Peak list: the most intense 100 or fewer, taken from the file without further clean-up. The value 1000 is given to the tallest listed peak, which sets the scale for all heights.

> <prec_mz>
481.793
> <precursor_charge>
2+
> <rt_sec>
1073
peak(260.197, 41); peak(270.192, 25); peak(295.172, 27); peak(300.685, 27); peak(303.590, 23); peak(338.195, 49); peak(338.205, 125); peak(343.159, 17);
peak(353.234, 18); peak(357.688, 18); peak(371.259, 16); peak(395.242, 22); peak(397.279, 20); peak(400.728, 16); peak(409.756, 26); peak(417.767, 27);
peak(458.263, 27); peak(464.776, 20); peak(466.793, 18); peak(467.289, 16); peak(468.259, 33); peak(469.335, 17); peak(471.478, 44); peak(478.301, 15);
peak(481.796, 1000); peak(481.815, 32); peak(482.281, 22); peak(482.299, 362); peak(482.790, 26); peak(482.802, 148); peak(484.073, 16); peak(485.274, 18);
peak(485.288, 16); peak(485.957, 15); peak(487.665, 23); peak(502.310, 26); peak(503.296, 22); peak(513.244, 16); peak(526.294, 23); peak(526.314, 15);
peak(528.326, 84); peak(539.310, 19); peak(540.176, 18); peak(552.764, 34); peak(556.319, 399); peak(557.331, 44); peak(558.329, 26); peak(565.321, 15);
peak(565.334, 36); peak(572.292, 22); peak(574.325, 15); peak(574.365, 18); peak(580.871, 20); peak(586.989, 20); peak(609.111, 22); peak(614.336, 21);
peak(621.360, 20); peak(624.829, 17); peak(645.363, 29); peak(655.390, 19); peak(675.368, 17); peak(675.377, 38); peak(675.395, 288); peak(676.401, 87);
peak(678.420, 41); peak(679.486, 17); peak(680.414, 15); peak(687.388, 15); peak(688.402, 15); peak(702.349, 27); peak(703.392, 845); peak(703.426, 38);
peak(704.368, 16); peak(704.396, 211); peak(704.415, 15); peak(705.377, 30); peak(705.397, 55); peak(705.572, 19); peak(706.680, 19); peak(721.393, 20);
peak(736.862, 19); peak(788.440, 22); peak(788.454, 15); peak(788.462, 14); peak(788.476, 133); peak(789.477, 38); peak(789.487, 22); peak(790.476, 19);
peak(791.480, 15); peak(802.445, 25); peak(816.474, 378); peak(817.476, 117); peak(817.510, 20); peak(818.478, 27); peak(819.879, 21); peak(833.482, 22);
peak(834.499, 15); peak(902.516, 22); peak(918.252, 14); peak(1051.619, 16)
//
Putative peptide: AGRISAFLK, 99%
PTMs: none
Elemental formula: C44H75N13O11
Monoisotopic mass: 961.5709 Da
Bond coverage: 7 of 8
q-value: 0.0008
Protein's organism: Mus musculus
Measured neutral mass: 961.571 Da
Stretches of unproven order: A1-G2
Peak identities: 260.20: y2; 478.30: y4; 565.33: y5; 678.42: y6; 417.77: y7++; 485.29: b5; 556.32: b6; 703.39: b7; 816.47: b8; 817.51: y7-NH3; 468.26: b5-NH3; 528.33: a6; 675.40: a7; 788.48: a8; 481.80: precursor++; 270.19: int. RI; 482.30: precursor++ M+1; 482.80: precursor++ M+2; 676.40: a7 M+1; 704.40: b7 M+1; 705.40: b7 M+2; 789.48: a8 M+1; 790.48: a8 M+2; 791.48: a8 M+3; 817.48: b8 M+1; 818.48: b8 M+2

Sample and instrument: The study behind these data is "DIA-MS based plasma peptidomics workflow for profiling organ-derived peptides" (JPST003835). The sample is from Mus musculus. Experimental condition: material: liver; extract: endogenous peptide extract. The peptides under study were measured in the absence of a protease digestion step. Spectrometer: timsTOF HT.